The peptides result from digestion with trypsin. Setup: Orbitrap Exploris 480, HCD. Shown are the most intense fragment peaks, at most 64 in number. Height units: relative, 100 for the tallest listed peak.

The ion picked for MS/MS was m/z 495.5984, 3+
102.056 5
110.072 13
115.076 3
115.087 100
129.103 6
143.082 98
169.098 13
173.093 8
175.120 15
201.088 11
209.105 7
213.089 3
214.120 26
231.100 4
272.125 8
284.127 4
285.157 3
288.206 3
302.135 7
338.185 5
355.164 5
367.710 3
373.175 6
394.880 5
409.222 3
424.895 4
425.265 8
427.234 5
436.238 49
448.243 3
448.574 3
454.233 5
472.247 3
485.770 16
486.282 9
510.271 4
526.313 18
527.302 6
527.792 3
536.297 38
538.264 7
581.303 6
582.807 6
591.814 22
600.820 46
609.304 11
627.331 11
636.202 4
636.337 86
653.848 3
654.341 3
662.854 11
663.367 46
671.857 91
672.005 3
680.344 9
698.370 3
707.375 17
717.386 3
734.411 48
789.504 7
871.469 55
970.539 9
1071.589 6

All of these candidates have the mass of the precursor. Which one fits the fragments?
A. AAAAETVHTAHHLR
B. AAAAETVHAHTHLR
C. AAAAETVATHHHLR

B fits best. Match counts for b and y ions: 18 for A, 20 for B and 16 for C.

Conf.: 0.99
Fragment ions:
- imm. E, 102.056
- imm. H, 110.072
- a2, 115.087
- b2, 143.082
- internal AE-28, 173.093
- y1, 175.120
- internal AE, 201.088
- internal HA, 209.105
- internal ET-18, 213.089
- b3, 214.120
- internal ET, 231.100
- internal AAE, 272.125
- internal AET-18, 284.127
- b4, 285.157
- y2, 288.206
- internal AET, 302.135
- internal TVH, 338.185
- y6^2, 367.710
- internal AAET, 373.175
- internal TVHA, 409.222
- y3, 425.265
- y7-18^2, 427.234
- y7^2, 436.238
- y12^3, 448.243
- y12^3 M+1, 448.574
- y8^2, 485.770
- y4, 526.313
- y9^2, 536.297
- y10-18^2, 591.814
- y10^2, 600.820
- y11-18^2, 627.331
- y11^2, 636.337
- y12-18^2, 662.854
- y5, 663.367
- y12^2, 671.857
- y13-18^2, 698.370
- y13^2, 707.375
- y6-17, 717.386
- y6, 734.411
- y7, 871.469
- y8, 970.539
- y9, 1071.589